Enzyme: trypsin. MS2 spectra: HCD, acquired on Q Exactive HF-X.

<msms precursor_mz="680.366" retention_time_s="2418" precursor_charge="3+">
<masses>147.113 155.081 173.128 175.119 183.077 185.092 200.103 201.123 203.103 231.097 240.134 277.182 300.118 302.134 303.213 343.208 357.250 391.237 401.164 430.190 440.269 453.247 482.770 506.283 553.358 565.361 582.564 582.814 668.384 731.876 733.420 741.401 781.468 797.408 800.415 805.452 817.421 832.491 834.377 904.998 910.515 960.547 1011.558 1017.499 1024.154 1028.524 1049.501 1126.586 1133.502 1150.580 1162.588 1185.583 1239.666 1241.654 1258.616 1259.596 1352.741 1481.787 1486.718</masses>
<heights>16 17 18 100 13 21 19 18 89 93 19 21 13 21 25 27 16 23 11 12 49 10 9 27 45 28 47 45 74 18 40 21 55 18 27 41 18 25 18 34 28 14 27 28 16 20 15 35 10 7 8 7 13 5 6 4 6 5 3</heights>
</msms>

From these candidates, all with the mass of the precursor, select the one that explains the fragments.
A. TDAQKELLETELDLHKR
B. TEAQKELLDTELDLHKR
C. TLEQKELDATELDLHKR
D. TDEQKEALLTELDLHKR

Candidate B, TEAQKELLDTELDLHKR.

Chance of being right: 0.99
Peak identities:
* 175.119 = y1
* 200.103 = AQ internal
* 203.103 = a2
* 231.097 = b2
* 277.182 = y4^2
* 302.134 = b3
* 303.213 = y2
* 391.237 = y6^2
* 430.190 = b4
* 440.269 = y3
* 506.283 = y8^2
* 553.358 = y4
* 668.384 = y5
* 741.401 = y12^2
* 781.468 = y6
* 800.415 = b7
* 805.452 = y13^2
* 904.998 = y15^2
* 910.515 = y7
* 1011.558 = y8
* 1028.524 = b9
* 1126.586 = y9
* 1239.666 = y10
* 1258.616 = b11
* 1352.741 = y11
* 1481.787 = y12
* 1486.718 = b13